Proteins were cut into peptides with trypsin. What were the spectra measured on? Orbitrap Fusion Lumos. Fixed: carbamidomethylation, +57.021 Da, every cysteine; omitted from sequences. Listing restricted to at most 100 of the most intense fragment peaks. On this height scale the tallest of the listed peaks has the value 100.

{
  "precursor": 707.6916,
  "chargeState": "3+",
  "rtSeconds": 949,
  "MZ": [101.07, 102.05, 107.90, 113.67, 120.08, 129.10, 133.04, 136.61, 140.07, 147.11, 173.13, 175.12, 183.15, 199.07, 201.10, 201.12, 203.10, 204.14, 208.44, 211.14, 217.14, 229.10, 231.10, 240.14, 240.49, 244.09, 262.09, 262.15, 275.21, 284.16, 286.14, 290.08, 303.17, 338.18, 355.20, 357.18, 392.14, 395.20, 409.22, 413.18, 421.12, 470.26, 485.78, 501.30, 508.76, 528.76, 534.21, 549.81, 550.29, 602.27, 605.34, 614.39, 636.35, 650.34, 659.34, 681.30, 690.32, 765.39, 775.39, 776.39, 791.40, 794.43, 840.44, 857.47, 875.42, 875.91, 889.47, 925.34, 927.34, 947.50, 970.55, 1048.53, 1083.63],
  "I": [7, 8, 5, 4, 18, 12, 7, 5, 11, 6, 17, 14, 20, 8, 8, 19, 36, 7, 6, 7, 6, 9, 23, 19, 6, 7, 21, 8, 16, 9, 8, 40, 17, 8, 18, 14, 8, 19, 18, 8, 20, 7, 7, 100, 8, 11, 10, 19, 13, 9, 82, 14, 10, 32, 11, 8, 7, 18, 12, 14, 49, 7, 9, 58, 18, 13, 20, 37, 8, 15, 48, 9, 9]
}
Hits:
  CEMLFEDLLLNEIPEKK - 99%
Theoretical neutral mass: 2120.0534 Da
Precursor error: -0.2 ppm
Precursor neutral mass: 2120.053 Da
Order not fixed by the main ion series: C1-E2, F5-D7, N11-E12, P14-E15
Identified fragments: 102.05 = Imm-E | 120.08 = Imm-F | 129.10 = y1-H2O | 133.04 = a1 | 147.11 = y1 | 262.09 = a2 | 275.21 = y2 | 290.08 = b2 | 355.20 = internal PEK | 357.18 = internal LNE | 421.12 = b3 | 470.26 = internal LLNE | 485.78 = y8^2 | 501.30 = y4 | 534.21 = b4 | 614.39 = y5 | 794.43 = y13^2 | 840.44 = y7-NH3 | 857.47 = y7 | 925.34 = b7 | 970.55 = y8 | 1083.63 = y9